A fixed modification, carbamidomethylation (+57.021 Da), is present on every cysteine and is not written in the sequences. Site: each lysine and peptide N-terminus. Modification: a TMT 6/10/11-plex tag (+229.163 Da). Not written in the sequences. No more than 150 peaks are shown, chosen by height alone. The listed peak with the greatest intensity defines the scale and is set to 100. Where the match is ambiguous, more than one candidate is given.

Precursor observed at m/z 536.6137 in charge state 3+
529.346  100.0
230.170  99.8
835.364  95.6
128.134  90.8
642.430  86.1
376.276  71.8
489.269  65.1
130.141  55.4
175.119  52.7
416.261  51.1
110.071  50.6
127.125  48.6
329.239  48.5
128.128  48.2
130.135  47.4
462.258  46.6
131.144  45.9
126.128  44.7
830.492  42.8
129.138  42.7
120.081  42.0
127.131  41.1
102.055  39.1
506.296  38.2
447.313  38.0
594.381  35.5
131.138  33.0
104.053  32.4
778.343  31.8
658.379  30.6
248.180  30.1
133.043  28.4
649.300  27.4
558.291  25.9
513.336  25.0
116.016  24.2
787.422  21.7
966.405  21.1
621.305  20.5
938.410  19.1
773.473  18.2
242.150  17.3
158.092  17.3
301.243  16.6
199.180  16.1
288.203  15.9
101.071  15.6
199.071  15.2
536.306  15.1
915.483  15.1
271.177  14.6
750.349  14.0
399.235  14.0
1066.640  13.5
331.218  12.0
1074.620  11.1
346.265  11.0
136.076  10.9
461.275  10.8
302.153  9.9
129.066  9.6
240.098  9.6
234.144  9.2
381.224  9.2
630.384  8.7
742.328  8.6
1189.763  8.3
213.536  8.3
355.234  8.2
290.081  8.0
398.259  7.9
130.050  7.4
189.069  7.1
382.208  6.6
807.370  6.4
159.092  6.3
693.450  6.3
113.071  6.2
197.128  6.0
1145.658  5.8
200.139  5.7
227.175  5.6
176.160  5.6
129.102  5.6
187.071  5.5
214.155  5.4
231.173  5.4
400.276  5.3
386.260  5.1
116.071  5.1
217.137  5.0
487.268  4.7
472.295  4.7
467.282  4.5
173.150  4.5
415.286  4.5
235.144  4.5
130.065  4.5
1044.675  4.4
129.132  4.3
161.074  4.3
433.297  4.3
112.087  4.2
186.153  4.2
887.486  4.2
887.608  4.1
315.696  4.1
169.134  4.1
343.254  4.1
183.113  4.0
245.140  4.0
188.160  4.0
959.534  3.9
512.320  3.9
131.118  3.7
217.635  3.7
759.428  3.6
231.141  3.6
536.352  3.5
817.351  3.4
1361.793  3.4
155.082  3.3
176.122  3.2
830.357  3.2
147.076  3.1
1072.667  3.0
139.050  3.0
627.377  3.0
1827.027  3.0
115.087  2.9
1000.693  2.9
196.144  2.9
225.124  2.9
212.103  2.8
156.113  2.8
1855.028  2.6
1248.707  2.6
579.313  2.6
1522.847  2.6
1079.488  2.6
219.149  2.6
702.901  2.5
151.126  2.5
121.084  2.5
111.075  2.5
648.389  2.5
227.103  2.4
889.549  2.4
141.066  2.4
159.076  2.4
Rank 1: VCCEGMLIQLR, 0.99
Modified residues: only the fixed ones | Formula: C64[13C]4H119N18[15N]O19S3 | Calculated mass: 1606.8196 Da | Source protein: PAT complex subunit CCDC47 (CCDC47, Q96A33) | Species: Homo sapiens | Observed mass: 1606.819 Da | Residues whose order the peaks leave open: none
Fragment annotation: 101.07 imm Q; 102.06 imm E; 104.05 imm M; 112.09 imm R-NH3; 126.13 tag reporter; 127.13 tag reporter; 127.13 tag reporter; 128.13 tag reporter; 128.13 tag reporter; 129.13 tag reporter; 129.14 tag reporter; 130.14 tag reporter; 130.14 tag reporter; 131.14 tag reporter; 131.14 tag reporter; 133.04 imm C(cam); 158.09 y1-NH3; 159.08 internal EG-CO; 161.07 internal GM-CO; 175.12 y1; 176.12 y1 M+1; 187.07 internal EG; 189.07 internal GM; 199.18 internal LI-CO; 214.16 internal IQ-CO; 227.18 internal LI; 230.17 tag ion; 231.17 tag ion M+1; 242.15 internal IQ; 271.18 y2-NH3; 288.20 y2; 290.08 internal CE; 301.24 a1; 302.15 internal GML; 329.24 b1; 355.23 internal LIQ; 399.24 y3-NH3; 416.26 y3; 461.28 a2; 489.27 b2; 512.32 y4-NH3; 529.35 y4; 621.31 a3; 642.43 y5; 649.30 b3; 750.35 a4; 773.47 y6; 778.34 b4; 807.37 a5; 817.35 b5-H2O; 830.49 y7; 835.36 b5; 938.41 a6; 959.53 y8; 966.41 b6; 1079.49 b7

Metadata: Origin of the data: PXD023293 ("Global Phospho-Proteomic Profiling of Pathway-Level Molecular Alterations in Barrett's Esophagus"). The sample was sourced from Homo sapiens. Experimental condition: material: esophageal biopsy; multiplexed: Barrett's esophagus, paired adjacent normal and non-Barrett's control biopsies. The protein sample was treated with trypsin for digestion. Instrument = Q Exactive HF-X. Where isotope peaks gave a fragment's charge, it was converted to its singly charged m/z.